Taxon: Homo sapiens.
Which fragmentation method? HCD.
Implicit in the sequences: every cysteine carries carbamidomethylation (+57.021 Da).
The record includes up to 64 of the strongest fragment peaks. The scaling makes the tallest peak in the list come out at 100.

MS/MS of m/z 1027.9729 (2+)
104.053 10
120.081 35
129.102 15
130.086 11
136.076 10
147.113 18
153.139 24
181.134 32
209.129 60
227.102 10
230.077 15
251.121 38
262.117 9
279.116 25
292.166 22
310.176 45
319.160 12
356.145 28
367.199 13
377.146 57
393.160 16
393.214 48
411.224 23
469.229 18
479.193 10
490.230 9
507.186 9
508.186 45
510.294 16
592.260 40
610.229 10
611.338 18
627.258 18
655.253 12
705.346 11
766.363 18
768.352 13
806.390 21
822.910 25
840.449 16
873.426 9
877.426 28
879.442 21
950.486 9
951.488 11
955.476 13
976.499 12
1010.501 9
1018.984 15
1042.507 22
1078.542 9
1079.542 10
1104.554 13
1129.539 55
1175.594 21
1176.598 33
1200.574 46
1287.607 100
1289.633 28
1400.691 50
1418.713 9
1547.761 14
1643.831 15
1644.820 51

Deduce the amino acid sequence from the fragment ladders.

The precursor's neutral mass is 2053.931 Da, given m/z 1027.9729 and charge 2+.

Start at 19.018 (water plus a proton) and follow the y series from the C-terminus:
y1 147.113: +128.095 = K
y2 310.176: +163.063 = Y
y4 510.294: +200.118 = a gap, perhaps L/I + S, or T + V
y5 611.338: +101.044 = T
y7 840.449: +229.111 = a gap, perhaps Q + T
y8 955.476: +115.027 = D
y9 1042.507: +87.031 = S
y10 1129.539: +87.032 = S
y11 1200.574: +71.035 = A
y12 1287.607: +87.033 = S
y13 1400.691: +113.084 = L/I
y14 1547.761: +147.070 = F
How far from the last y ion to MH+? 507.18 = a gap (residues unknown)

Stepping through the b ions from the N-terminus, beginning from a proton (1.007):
b2 279.116: +278.109 = a gap, perhaps D + Y, or F + M
b3 393.160: +114.044 = N
b4 508.186: +115.026 = D
b5 655.253: +147.067 = F

That gives {278.109}NDFLSASSD{229.111}T{200.118}YK; these steps do not settle the rest. Each L may be isoleucine.

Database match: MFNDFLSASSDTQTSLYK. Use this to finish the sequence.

278.109: MF, 278.109 by calculation
229.111: TQ, 229.106 by calculation
200.118: SL, 200.116 by calculation
The peptide's calculated mass is 2053.930 Da.

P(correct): 99%
Ions assigned: imm M = 104.053 | imm F = 120.081 | y1-H2O = 129.102 | y1-NH3 = 130.086 | imm Y = 136.076 | y1 = 147.113 | ND internal = 230.077 | a2 = 251.121 | FN internal = 262.117 | b2 = 279.116 | y2-H2O = 292.166 | y2 = 310.176 | FND internal = 377.146 | b3 = 393.160 | NDFL internal = 490.230 | b4 = 508.186 | y4 = 510.294 | y5 = 611.338 | a5 = 627.258 | b5 = 655.253 | y7 = 840.449 | y8 = 955.476 | y9 = 1042.507 | y10 = 1129.539 | y11 = 1200.574 | y12 = 1287.607 | y13 = 1400.691 | y14 = 1547.761